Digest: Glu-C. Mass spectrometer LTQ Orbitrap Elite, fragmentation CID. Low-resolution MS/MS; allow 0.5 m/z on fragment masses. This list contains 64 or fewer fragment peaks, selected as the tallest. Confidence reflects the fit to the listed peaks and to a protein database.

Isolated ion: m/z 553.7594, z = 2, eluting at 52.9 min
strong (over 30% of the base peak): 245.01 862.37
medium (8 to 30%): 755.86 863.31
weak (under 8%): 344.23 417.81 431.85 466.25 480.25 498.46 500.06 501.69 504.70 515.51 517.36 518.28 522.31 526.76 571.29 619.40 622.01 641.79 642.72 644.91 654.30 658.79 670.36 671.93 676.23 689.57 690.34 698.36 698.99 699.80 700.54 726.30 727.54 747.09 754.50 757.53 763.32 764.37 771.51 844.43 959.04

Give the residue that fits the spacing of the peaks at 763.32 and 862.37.
The separation is 99.05, consistent with valine (V) at residue mass 99.07.

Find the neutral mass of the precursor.
First m/z − 1.00728, then × 2: 1105.504 Da.

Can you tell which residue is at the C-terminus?
Glutamate (E)

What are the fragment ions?
y(2) (245.01), b(8)^2 (431.85), b(9)^2 (480.25), b(7) (763.32), b(7) iso1 (764.37), b(8) (862.37), b(8) iso1 (863.31)

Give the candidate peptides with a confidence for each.
GDYAERAVPE, firm, 99%

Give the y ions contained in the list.
y2.

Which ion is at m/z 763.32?
The identity of the m/z 763.32 peak is b(7): the first 7 residues (GDYAERA), charge 1+.

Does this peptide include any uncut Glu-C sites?
1 in total, after E5.